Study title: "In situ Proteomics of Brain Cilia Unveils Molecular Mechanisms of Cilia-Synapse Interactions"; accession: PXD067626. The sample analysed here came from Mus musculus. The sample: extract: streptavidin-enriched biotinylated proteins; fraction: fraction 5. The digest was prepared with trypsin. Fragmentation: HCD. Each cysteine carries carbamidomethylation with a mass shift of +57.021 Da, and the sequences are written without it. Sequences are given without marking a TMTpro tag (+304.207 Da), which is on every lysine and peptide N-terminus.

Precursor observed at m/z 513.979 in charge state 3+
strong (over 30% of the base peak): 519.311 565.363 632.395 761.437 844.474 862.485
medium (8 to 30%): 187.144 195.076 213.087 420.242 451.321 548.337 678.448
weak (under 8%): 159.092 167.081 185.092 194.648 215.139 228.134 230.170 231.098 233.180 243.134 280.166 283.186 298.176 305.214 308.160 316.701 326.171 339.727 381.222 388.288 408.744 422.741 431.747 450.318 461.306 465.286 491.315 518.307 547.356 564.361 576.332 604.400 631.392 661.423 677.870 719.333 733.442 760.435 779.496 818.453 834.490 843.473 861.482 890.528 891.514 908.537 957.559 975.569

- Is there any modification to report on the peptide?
  Modifications to report: none.

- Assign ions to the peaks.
  451.321 y1+
565.363 y2+
283.186 y2++
678.448 y3+
339.727 y3++
779.496 y4+
908.537 y5+
420.242 b1+
519.311 b2+
632.395 b3+
761.437 b4+
862.485 b5+
975.569 b6+
547.356 y2-H2O+
548.337 y2-NH3+
661.423 y3-NH3+
890.528 y5-H2O+
891.514 y5-NH3+
844.474 b5-H2O+
957.559 b6-H2O+
491.315 a2+
604.400 a3+
733.442 a4+
834.490 a5+
187.144 int. TI-CO
213.087 int. ET-H2O
215.139 int. TI
228.134 int. IN
231.098 int. ET
243.134 int. IE
305.214 whole tag

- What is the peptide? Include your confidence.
  1. DVIETINK, almost certain

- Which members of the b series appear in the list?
  b1, b2, b3, b4, b5 and b6.